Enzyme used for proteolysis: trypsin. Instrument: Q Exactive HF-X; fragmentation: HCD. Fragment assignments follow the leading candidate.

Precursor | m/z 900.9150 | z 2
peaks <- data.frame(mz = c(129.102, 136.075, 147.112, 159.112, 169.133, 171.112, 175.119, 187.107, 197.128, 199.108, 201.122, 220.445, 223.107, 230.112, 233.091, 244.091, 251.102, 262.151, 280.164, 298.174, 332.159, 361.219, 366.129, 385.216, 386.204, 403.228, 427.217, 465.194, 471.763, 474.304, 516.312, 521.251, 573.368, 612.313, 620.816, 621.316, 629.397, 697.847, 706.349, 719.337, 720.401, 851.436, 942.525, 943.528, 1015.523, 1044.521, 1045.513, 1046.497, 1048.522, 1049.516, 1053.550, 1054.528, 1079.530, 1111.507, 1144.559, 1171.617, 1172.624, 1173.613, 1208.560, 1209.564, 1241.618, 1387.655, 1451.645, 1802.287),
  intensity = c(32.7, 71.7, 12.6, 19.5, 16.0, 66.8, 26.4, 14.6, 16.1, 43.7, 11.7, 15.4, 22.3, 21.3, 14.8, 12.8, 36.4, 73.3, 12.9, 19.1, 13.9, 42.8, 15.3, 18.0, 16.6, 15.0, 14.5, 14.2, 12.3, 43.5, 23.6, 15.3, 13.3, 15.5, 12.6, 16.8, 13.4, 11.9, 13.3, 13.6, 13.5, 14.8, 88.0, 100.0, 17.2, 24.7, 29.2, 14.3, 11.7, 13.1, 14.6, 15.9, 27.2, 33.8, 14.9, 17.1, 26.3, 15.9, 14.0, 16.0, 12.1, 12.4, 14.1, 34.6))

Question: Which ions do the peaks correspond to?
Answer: 175.119 [y1 +R]; 262.151 [y2 +S]; 361.219 [y3 +V]; 474.304 [y4 +L]; 573.368 [y5 +V]; 720.401 [y6 +M(+15.99)]; 851.436 [y7 +M]; 1079.530 [y9 +NN]; 1208.560 [y10 +E]; 1451.645 [y12 +DQ]; 251.102 [b2 +YS]; 465.194 [b4 +VD]; 1015.523 [y9-CH4SO]; 1387.655 [y12-CH4SO]; 233.091 [b2-H2O]; 332.159 [b3-H2O]; 223.107 [a2]; 136.075 [immonium Y]; 1209.564 [y10 isotope]

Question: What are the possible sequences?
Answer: YSVDQENNMM(+15.99)VLVSR [95%] / YSVDQENNM(+15.99)MVLVSR [5%]
Likely co-fragmented peptide: TPPTANHPVEPVTSVTQPSELLQQK, 3+, precursor 900.14. Ions: 147.112 [y1]; 199.108 [b2]; 403.228 [y3]; 516.312 [y4]; 629.397 [y5]; 942.525 [y8]; 1171.617 [y10]